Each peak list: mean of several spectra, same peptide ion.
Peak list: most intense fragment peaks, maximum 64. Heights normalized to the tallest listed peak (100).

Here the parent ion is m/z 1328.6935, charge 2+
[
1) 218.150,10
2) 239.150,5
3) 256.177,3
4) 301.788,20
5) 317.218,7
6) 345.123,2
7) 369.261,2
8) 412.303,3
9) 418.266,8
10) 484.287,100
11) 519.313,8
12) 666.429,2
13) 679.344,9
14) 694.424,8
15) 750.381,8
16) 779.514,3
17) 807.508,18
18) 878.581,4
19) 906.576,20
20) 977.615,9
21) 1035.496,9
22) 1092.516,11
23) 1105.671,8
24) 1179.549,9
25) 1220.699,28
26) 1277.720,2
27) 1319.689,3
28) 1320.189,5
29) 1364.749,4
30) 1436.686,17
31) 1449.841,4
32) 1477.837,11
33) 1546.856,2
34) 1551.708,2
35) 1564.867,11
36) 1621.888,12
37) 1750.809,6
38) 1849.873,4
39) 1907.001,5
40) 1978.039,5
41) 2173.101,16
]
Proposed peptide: VRIDPIIVAQDGSLSGPGMAC(cam)TTVAK
How sure: very high, 99%
Alternatives: nothing close
Modifications: carbamidomethylation on C21
Calculated monoisotopic mass: 2655.3724 Da
Backbone bonds with an ion: 20 of 25
Order not shown by the fragments: V1-R2, P5-I6, P17-M19, A25-K26
Fragment matches: 218.150: y(2) | 239.150: b(2)-NH3 | 256.177: b(2) | 317.218: y(3) | 369.261: b(3) | 418.266: y(4) | 484.287: b(4) | 519.313: y(5) | 666.429: a(6) | 679.344: y(6) | 694.424: b(6) | 750.381: y(7) | 779.514: a(7) | 807.508: b(7) | 878.581: a(8) | 906.576: b(8) | 977.615: b(9) | 1035.496: y(10) | 1092.516: y(11) | 1105.671: b(10) | 1179.549: y(12) | 1220.699: b(11) | 1277.720: b(12) | 1319.689: precursor-H2O++ | 1320.189: precursor-NH3++ | 1364.749: b(13) | 1436.686: y(15) | 1449.841: a(14) | 1477.837: b(14) | 1546.856: b(15)-H2O | 1551.708: y(16) | 1564.867: b(15) | 1621.888: b(16) | 1750.809: y(18) | 1849.873: y(19) | 1907.001: b(19) | 1978.039: b(20) | 2173.101: y(22)

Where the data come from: Taxonomy: Escherichia coli. The technique used to fragment the peptides was HCD.